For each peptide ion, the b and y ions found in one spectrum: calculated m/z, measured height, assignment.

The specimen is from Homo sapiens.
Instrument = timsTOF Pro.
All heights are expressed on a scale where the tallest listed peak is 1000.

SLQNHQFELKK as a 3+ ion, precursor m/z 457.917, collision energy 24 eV
388.292;924[y3]  428.209;468[b7^2+]  465.264;912[y7^2+]  517.334;481[y4]
522.285;1000[y8^2+]  580.284;658[b5]  586.315;772[y9^2+]  642.857;342[y10^2+]
664.403;443[y5]  792.461;279[y6]  929.520;127[y7]  984.453;152[b8]
1043.563;418[y8]

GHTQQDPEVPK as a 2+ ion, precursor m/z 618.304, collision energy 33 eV
195.088;773[b2]  244.166;573[y2]  296.135;333[b3]  424.194;373[b4]
552.253;160[b5]  569.329;467[y5]  667.279;1000[b6]  684.356;613[y6]
893.375;507[b8]  940.473;720[y8]  992.443;613[b9]  1041.521;640[y9]

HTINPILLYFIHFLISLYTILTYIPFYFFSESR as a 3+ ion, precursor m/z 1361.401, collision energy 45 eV
391.194;745[y3]  466.241;400[b4]  625.294;478[y5]  772.362;144[y6]
805.448;1000[b13^2+]  902.546;422[b8]  935.426;111[y7]  1018.590;900[b17^2+]
1082.494;111[y8]  1100.122;889[b18^2+]  1150.646;400[b19^2+]  1179.547;755[y9]
1207.188;333[b20^2+]  1212.678;111[b10]  1263.730;811[b21^2+]  1292.631;111[y10]
1314.254;367[b22^2+]  1452.327;133[b24^2+]  1455.694;556[y11]  1556.742;333[y12]
1574.388;422[b26^2+]

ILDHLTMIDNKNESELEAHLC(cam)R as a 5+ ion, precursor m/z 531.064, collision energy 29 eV
293.150;608[y4^2+]  328.668;258[y5^2+]  335.150;587[y2]  342.202;546[b3]
347.200;608[b6^2+]  393.190;670[y6^2+]  448.234;1000[y3]  449.732;773[y7^2+]
479.261;928[b4]  514.253;371[y8^2+]  557.769;608[y9^2+]  585.293;567[y4]
592.345;546[b5]  622.290;423[y10^2+]  656.330;1000[y5]  679.312;402[y11^2+]
693.393;598[b6]  785.372;587[y6]  800.381;227[y13^2+]  824.433;237[b7]
857.894;320[y14^2+]  898.456;412[y7]  937.518;113[b8]  1027.499;340[y8]
1114.531;113[y9]  1243.574;237[y10]  1357.616;103[y11]

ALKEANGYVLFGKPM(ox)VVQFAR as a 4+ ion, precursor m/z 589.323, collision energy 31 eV
246.156;1000[y2]  313.223;375[b3]  314.177;419[b6^2+]  442.266;294[b4]
513.303;269[b5]  921.490;656[y16^2+]  957.009;375[y17^2+]  1021.530;425[y18^2+]

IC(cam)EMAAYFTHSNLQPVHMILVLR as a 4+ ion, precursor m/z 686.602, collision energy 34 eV
274.122;503[b2]  387.271;1000[y3]  403.165;724[b3]  441.273;586[y7^2+]
490.807;152[y8^2+]  500.355;600[y4]  534.205;427[b4]  539.334;421[y9^2+]
603.363;179[y10^2+]  613.440;683[y5]  659.905;338[y11^2+]  676.279;138[b6]
716.927;200[y12^2+]  744.480;510[y6]  760.443;427[y13^2+]  769.842;283[b13^2+]
828.972;372[y14^2+]  839.343;76[b7]  879.496;262[y15^2+]  881.539;752[y7]
882.398;193[b15^2+]  953.030;297[y16^2+]  980.607;241[y8]  1034.562;359[y17^2+]
1070.080;407[y18^2+]  1077.660;172[y9]  1105.599;365[y19^2+]  1122.524;255[b19^2+]
1235.640;331[y21^2+]  1519.878;152[y13]

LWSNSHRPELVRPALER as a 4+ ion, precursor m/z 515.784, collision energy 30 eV
300.171;304[b2]  304.162;323[y2]  417.246;242[y3]  420.756;217[y7^2+]
477.298;186[y8^2+]  488.283;286[y4]  585.336;1000[y5]  590.346;603[y10^2+]
660.346;236[b11^2+]  736.926;255[y12^2+]  738.397;75[b12^2+]  780.442;174[y13^2+]
822.442;149[b14^2+]  837.463;143[y14^2+]  943.505;292[b16^2+]

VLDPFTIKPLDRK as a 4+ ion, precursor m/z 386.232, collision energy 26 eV
303.214;374[y2]  314.692;194[y5^2+]  328.187;255[b3]  378.740;497[y6^2+]
418.241;201[y3]  425.239;85[b4]  435.282;167[y7^2+]  485.806;208[y8^2+]
531.325;415[y4]  559.340;167[y9^2+]  607.866;184[y10^2+]  628.378;1000[y5]
673.356;129[b6]  756.473;789[y6]  869.557;146[y7]  970.604;34[y8]
1117.673;143[y9]

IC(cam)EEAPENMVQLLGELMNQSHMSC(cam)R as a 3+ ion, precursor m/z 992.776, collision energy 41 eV
274.122;613[b2]  389.160;373[y6^2+]  403.165;451[b3]  422.182;359[y3]
532.207;408[b4]  553.222;190[y4]  603.244;789[b5]  632.273;296[y10^2+]
690.281;605[y5]  696.794;190[y11^2+]  700.297;253[b6]  725.305;479[y12^2+]
777.313;253[y6]  781.847;197[y13^2+]  838.389;211[y14^2+]  902.419;169[y15^2+]
951.953;275[y16^2+]  1074.423;148[b9]  1074.495;218[y18^2+]  1139.016;85[y19^2+]
1187.542;1000[y20^2+]  1223.061;352[y21^2+]  1263.539;387[y10]  1287.582;190[y22^2+]
1352.103;282[y23^2+]  1449.603;317[y12]